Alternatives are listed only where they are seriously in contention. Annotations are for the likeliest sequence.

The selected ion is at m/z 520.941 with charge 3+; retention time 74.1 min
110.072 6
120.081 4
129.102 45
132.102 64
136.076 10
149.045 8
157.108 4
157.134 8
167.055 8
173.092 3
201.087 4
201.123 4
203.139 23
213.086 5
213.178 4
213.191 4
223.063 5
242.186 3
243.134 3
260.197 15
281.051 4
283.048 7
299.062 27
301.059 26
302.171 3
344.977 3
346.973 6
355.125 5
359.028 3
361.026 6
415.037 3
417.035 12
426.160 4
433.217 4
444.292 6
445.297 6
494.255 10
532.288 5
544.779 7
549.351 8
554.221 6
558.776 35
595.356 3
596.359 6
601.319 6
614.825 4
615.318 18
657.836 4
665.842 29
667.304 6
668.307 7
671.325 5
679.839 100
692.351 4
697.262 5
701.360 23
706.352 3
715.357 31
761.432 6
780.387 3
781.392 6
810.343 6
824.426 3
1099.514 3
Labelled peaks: 132.102 y1, 203.139 y2, 433.217 b3, 532.288 b4, 494.255 b8^2+, 558.776 b9^2+, 615.318 b10^2+, 679.839 b11^2+, 715.357 b12^2+, 671.325 y6-H2O, 1099.514 b9-NH3, 706.352 b12-H2O^2+, 173.092 int(EA-CO), 201.087 int(EA), 243.134 int(EI), 120.081 immonium F
Candidate peptides: {"REFVPSRDEIEAL": 0.99}
Modified residues: none
Chemical formula: C68H109N19O23
Monoisotopic mass: 1559.7944 Da
Explained intensity: 45%
Neutral mass: 1559.801 Da
Order not fixed by the main ion series: R1-F3, P5-D8

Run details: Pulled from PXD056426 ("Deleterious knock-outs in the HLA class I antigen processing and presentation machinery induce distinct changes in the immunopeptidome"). This sample is of Homo sapiens origin. Experimental condition: strain: HAP1; material: cultured cells; extract: HLA class I immunopeptides (W6/32 immunoprecipitation). The peptides went into the measurement without being digested by a protease. Spectra were acquired by HCD fragmentation; the instrument was Q Exactive HF.